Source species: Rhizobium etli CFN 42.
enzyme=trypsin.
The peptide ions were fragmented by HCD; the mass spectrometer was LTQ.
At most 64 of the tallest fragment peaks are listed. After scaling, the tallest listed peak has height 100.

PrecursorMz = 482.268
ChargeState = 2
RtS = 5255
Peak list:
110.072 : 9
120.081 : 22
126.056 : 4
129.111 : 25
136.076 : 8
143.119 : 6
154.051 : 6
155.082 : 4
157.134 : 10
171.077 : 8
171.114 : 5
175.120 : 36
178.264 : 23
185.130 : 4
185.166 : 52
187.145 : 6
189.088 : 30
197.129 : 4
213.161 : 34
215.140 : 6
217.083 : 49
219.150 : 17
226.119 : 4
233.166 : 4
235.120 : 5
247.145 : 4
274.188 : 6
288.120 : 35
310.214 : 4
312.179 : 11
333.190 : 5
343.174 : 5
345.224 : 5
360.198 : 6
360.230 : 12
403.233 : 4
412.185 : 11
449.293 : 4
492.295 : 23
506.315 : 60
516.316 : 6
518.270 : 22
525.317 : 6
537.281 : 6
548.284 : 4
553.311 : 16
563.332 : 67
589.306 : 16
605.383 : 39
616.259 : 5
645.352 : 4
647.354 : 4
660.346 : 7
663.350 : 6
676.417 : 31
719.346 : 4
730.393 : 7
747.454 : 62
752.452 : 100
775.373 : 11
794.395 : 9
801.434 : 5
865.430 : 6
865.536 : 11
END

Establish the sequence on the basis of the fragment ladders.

The precursor at m/z 482.268 with charge 2+ has a neutral mass of 962.521 Da.

y ions, from the C-terminus, starting at water plus a proton (19.018):
y1 175.120: +156.102 = R
y2 274.188: +99.068 = V
y3 345.224: +71.036 = A
y4 492.295: +147.071 = F
y5 563.332: +71.037 = A
y6 676.417: +113.085 = L/I
y7 747.454: +71.037 = A
Difference between MH+ and the last y ion: 216.07 = possibly D + T, or E + S (order not shown)

b series, read from the N-terminus, starting from a proton (1.007):
b2 217.083: +216.076 = possibly D + T, or E + S (order not shown)
b3 288.120: +71.037 = A

What the steps support is <216.076>ALAFAVR; they leave the rest open. Each L may be isoleucine.

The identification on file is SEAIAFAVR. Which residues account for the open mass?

216.076 = SE (calculated 216.075)
Calculated mass 962.519 Da; observed 962.521 Da.

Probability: 99%
Fragment ions: 563.332: y5 | 747.454: y7 | 217.083: b2 | 175.120: y1 | 288.120: b3 | 676.417: y6 | 189.088: a2 | 492.295: y4 | 120.081: immonium F | 274.188: y2 | 345.224: y3 | 403.233: internal-AIAF